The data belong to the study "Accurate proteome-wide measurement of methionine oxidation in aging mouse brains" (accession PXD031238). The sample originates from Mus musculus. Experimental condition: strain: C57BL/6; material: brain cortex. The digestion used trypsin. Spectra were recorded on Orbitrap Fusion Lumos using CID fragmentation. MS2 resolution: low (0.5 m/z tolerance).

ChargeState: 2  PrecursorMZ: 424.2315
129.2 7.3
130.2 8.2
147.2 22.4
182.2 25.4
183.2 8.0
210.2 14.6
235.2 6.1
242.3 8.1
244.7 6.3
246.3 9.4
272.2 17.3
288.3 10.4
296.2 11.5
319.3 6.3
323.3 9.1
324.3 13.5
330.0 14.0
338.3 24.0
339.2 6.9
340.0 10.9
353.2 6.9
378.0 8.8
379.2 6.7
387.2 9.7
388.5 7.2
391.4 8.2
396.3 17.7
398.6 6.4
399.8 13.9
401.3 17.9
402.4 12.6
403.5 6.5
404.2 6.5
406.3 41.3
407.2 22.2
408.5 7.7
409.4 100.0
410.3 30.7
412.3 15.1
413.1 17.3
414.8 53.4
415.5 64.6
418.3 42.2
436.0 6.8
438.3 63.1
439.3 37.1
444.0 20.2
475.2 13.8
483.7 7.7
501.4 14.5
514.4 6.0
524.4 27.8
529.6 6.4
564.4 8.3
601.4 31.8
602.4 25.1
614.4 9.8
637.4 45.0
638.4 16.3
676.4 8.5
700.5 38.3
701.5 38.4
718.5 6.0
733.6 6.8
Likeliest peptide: (pyro)-QVLDYVK, 0.98
Mods: cyclisation to pyroglutamate on the N-terminus
Calculated mass: 846.4487 Da
Precursor mass error: -0.3 ppm
Share of listed intensity explained: 34%
Bond coverage: 5 of 6
From protein: FERM, ARHGEF and pleckstrin domain-containing protein 1 (Farp1, F8VPU2)
Protein's organism: Mus musculus
Identified fragments: 129.2 (y1-H2O), 130.2 (y1-NH3), 147.2 (y1), 246.3 (y2), 296.2 (a3), 319.3 (y5²⁺), 324.3 (b3), 409.4 (y3), 410.3 (y3 M+1), 415.5 (precursor-H2O²⁺), 524.4 (y4), 637.4 (y5), 638.4 (y5 M+1), 701.5 (b6), 718.5 (y6-H2O)